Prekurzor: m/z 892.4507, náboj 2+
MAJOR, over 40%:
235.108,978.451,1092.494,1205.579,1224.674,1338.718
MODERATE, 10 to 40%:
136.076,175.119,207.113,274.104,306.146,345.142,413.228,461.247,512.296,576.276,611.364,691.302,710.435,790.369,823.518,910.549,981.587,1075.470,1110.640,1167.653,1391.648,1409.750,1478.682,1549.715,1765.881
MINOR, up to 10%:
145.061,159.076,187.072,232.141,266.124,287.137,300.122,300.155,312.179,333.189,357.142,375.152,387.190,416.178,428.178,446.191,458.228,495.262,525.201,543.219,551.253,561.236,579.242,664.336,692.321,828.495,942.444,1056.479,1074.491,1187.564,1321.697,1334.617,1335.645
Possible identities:
* SGETANGGEASLVVVTHR	99%
Monoisotopic mass: 1782.8860 Da | Mass error: +0.5 ppm | Intensity explained: 43% | Bond coverage: 16 of 17 | Source protein: Homoserine dehydrogenase (hom, A0ABY3YYX2) | Location: 393-410 | Taxon: Streptomyces rimosus | Measured neutral mass: 1782.887 Da | Residues whose order the peaks leave open: S1-G2
Peak assignments: 175.119 -> y1 | 312.179 -> y2 | 413.228 -> y3 | 512.296 -> y4 | 611.364 -> y5 | 710.435 -> y6 | 823.518 -> y7 | 910.549 -> y8 | 981.587 -> y9 | 1110.640 -> y10 | 1167.653 -> y11 | 1224.674 -> y12 | 1338.718 -> y13 | 1409.750 -> y14 | 145.061 -> b2 | 274.104 -> b3 | 375.152 -> b4 | 446.191 -> b5 | 1321.697 -> y13-NH3 | 357.142 -> b4-H2O | 428.178 -> b5-H2O | 159.076 -> int. AS | 187.072 -> int. GE | 287.137 -> int. TAN | 345.142 -> int. GEAS | 416.178 -> int. ETAN

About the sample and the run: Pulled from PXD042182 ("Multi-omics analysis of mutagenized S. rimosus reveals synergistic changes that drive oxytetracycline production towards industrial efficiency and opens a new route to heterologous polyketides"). Organism(s): Streptomyces rimosus subsp. rimosus. Conditions of this sample: material: cells. Enzyme used for proteolysis: trypsin. Mass spectrometer: Q Exactive HF. The peak lists were processed by MaxQuant, which moves fragments of known charge to their 1+ m/z.